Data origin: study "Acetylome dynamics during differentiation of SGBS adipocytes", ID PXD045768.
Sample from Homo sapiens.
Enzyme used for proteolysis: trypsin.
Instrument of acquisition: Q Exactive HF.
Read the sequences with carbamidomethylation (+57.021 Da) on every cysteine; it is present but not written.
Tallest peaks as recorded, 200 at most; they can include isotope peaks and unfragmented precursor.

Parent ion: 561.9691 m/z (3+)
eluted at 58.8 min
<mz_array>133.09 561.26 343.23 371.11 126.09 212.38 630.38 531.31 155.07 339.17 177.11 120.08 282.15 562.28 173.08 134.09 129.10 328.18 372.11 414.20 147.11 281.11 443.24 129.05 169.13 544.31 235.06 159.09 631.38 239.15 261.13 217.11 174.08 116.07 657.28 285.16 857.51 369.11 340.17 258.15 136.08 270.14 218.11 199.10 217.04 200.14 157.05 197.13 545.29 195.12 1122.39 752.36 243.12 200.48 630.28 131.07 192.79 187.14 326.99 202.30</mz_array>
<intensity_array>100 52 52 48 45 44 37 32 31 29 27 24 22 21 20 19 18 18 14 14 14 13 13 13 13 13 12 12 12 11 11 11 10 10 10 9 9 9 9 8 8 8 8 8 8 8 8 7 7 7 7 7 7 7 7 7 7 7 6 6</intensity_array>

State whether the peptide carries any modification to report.
Yes, the peptide carries acetylation on K7.

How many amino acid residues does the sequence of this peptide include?
It has 15 residues.

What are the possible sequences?
DGLQNEK[Acetyl]NIVSTPVK [high]

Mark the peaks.
147.11 [y_1], 343.23 [y_3], 531.31 [y_5], 630.38 [y_6], 857.51 [y_8], 414.20 [b_4], 657.28 [b_6], 129.10 [y_1-H2O], 258.15 [a_3], 126.09 [Imm-K(ac)-NH3], 631.38 [y_6 M+1]

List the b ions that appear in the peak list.
b4 and b6.

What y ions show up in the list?
y1, y3, y5, y6 and y8.

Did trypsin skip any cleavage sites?
No, none.